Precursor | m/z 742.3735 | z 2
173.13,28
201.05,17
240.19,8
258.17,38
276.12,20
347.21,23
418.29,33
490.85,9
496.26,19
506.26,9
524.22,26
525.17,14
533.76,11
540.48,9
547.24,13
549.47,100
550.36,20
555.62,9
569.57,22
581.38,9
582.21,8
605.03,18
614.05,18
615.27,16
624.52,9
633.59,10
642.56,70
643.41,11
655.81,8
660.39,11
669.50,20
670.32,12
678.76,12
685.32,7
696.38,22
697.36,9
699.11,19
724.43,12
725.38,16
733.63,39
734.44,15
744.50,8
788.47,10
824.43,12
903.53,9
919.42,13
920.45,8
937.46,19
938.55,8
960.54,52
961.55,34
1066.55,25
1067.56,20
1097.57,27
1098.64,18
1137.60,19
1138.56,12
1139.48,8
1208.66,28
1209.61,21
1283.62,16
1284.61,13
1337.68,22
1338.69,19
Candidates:
#1 SLGEHGDKLEAAEK (prob. 99%)
Modified residues: none; Chemical formula: C62H102N18O24; Error: +0.7 ppm; Share of listed intensity explained: 77%; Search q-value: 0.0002; Neutral mass: 1482.732 Da
Interpreted peaks: 173.13 (a2); 201.05 (b2); 240.19 (b3-H2O); 258.17 (b3); 276.12 (y2); 347.21 (y3); 418.29 (y4); 496.26 (a5); 506.26 (b5-H2O); 524.22 (b5); 547.24 (y5); 549.47 (y10++); 581.38 (b6); 605.03 (b12++ or y11-H2O++); 614.05 (y11++); 642.56 (y12++); 660.39 (y6); 669.50 (b13++); 696.38 (b7); 697.36 (b7 M+1); 699.11 (y13++); 733.63 (precursor-H2O++); 788.47 (y7); 824.43 (b8); 903.53 (y8); 919.42 (b9-H2O); 937.46 (b9); 938.55 (b9 M+1); 960.54 (y9); 961.55 (y9 M+1); 1066.55 (b10); 1067.56 (b10 M+1); 1097.57 (y10); 1098.64 (y10 M+1); 1137.60 (b11); 1138.56 (b11 M+1); 1208.66 (b12); 1283.62 (y12); 1284.61 (y12 M+1); 1337.68 (b13); 1338.69 (b13 M+1)

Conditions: Pooled cell aggregates bead-beaten, 30 kDa filter washed, FASP with DTT/iodoacetamide and trypsin; nanoLC C18 30 min gradient, Orbitrap Fusion Lumos positive ESI data-dependent acquisition, label-free. Experimental condition: organism: enrichment culture (Acetobacterium wieringae and Comamonas sp.); material: cells; medium: H2/bicarbonate minimal medium; treatment: no isoprene; time: 10 days. Proteins were digested with trypsin. The peptide ions were fragmented by HCD; the mass spectrometer was Orbitrap Fusion Lumos. Fragment masses are of low resolution, good to about 0.5 m/z.